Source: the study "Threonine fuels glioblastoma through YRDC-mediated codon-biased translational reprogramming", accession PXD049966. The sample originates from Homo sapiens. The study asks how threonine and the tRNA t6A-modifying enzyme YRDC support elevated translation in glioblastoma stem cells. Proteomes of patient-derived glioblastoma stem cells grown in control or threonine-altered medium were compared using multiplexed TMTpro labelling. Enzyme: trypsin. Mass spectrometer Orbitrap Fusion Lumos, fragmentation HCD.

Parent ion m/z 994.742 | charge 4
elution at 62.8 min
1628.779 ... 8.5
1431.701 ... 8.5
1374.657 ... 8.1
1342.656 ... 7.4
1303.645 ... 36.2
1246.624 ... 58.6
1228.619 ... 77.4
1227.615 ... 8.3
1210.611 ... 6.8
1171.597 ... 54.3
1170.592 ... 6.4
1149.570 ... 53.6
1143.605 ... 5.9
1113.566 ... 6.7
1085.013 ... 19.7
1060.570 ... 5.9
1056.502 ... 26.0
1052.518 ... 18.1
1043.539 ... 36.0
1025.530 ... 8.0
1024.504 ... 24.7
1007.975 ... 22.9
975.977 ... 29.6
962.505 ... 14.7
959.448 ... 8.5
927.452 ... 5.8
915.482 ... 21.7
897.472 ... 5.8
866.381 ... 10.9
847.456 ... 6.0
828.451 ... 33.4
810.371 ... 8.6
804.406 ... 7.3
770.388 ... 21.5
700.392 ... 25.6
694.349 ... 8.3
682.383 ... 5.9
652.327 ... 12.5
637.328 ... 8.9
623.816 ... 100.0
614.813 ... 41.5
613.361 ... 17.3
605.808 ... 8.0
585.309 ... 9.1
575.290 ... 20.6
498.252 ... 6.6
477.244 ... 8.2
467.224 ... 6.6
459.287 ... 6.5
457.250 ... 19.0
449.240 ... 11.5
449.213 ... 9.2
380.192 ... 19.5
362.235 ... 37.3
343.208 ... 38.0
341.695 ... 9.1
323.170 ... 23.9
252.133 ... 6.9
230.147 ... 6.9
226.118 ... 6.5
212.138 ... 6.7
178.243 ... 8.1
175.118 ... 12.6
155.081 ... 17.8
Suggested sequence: [+304.2071]-GPPGSQSQQGPPQGSLGPPPQGGM[+15.9949]QGPPGPQGQQNPAR (99%)
Modifications: a TMTpro tag on the N-terminus and oxidation on M24
Molecular formula: C161[13C]7H264N52[15N]2O56S
Calculated mass: 3974.9366 Da
Explained intensity: 84%
Bonds covered: 24 of 37
From protein: pre-mRNA 3' end processing protein WDR33 (WDR33, Q9C0J8)
Residues: 854-891
Protein's organism: Homo sapiens
Order not fixed by the main ion series: P3-G4, P11-L16, P20-M24, P30-Q31, G32-Q33, P36-A37
Assigned peaks:
int PG 155.081
y1 175.118
int PQ 226.118
int PPG 252.133
int PPQ 323.170
y3 343.208
b1 362.235
int QGPP 380.192
y4 457.250
b2 459.287
int PPGSQ 467.224
int PPPQG 477.244
y9^2+ 498.252
y11^2+ 575.290
y5 585.309
b4 613.361
y12^2+ 623.816
y13^2+ 652.327
b5-H2O 682.383
b5 700.392
y7 770.388
b6 828.451
b7-H2O 897.472
b7 915.482
y19-CH4SO^2+ 927.452
y19^2+ 959.448
y20-CH4SO^2+ 975.977
y20^2+ 1007.975
y21-CH4SO^2+ 1024.504
b8-H2O 1025.530
b8 1043.539
y10 1052.518
y21^2+ 1056.502
y22^2+ 1085.013
a9 1143.605
y11 1149.570
b9 1171.597
b10-H2O 1210.611
b10 1228.619
y12 1246.624
y13 1303.645
y28-CH4SO^2+ 1342.656
y28^2+ 1374.657
y14 1431.701
y17-CH4SO 1628.779